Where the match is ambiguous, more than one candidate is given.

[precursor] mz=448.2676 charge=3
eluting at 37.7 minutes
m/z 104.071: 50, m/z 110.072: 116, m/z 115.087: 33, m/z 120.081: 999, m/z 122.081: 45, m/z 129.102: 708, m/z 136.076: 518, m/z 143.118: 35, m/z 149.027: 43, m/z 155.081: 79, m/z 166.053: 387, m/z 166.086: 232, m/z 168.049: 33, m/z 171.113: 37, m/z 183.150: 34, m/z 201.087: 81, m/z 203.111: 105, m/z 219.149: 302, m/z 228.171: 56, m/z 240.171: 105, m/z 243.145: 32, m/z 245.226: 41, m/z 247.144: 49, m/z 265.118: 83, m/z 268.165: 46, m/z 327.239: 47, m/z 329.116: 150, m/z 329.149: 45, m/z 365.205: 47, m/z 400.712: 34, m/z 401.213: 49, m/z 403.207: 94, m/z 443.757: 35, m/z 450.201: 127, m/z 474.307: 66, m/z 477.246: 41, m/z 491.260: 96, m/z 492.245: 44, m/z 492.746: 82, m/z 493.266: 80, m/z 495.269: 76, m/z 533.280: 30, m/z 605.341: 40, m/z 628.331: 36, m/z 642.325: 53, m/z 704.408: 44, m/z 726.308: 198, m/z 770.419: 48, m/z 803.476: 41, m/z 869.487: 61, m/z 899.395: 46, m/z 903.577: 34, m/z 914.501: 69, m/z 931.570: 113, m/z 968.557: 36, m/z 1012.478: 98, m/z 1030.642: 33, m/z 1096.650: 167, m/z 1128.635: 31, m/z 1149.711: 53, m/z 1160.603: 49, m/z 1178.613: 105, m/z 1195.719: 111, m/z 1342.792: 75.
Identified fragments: y(1) +F (166.09), y(2) +Y (329.15), y(5) +NKA (642.33), y(6) +K (770.42), y(7) +V (869.49), y(8) +V (968.56), y(9) +K (1096.65), y(10) +V (1195.72), b(2) +FV (247.14), b(4) +KV (474.31), a(2) (219.15), parent (1342.79), VKV internal (327.24), NKAY internal (477.25), immonium F (120.08), immonium Y (136.08)
Best match: FVKVVKNKAYF
Estimated confidence: 99%
Mods: none; Error: +0.1 ppm; Bond coverage: 8 of 10; Protein's organism: Homo sapiens; Order not fixed by the main ion series: N7-A9

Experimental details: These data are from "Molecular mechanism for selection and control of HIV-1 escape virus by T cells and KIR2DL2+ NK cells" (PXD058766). Organisms in this study: Homo sapiens and Human immunodeficiency virus 1. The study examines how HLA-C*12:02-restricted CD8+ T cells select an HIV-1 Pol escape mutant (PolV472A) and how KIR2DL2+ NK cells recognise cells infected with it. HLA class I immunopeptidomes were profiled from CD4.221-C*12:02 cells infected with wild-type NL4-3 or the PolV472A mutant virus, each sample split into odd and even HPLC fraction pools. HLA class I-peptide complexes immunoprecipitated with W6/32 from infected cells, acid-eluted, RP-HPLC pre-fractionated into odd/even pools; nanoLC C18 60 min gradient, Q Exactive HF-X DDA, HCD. The peptides under study were measured in the absence of a protease digestion step.